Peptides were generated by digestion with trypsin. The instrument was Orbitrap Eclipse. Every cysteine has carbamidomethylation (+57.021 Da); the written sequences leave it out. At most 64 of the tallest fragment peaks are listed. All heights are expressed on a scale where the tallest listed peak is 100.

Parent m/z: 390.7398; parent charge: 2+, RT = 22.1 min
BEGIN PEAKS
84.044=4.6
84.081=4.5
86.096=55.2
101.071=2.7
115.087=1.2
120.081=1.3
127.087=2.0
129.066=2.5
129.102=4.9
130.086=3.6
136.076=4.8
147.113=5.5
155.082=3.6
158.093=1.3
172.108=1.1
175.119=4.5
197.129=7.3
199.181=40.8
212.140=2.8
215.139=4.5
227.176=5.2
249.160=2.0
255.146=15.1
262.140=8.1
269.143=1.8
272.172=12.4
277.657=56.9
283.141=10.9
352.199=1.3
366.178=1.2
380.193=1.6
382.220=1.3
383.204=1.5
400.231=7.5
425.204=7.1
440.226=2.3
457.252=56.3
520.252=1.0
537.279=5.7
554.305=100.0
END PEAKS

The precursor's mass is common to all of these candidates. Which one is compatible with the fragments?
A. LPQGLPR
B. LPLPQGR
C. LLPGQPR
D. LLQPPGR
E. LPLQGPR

Option: C; peptide: LLPGQPR.

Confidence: 99%
Peak labels:
- 84.04: immonium Q-NH3
- 86.10: immonium L/I
- 101.07: immonium Q
- 127.09: internal-PG-CO
- 155.08: internal-PG
- 158.09: y1-NH3
- 175.12: y1
- 199.18: a2
- 227.18: b2
- 255.15: y2-NH3
- 269.14: y5-NH3++
- 272.17: y2
- 277.66: y5++
- 283.14: internal-PGQ
- 380.19: internal-PGQP
- 382.22: y3-H2O
- 383.20: y3-NH3
- 400.23: y3
- 440.23: y4-NH3
- 457.25: y4
- 537.28: y5-NH3
- 554.31: y5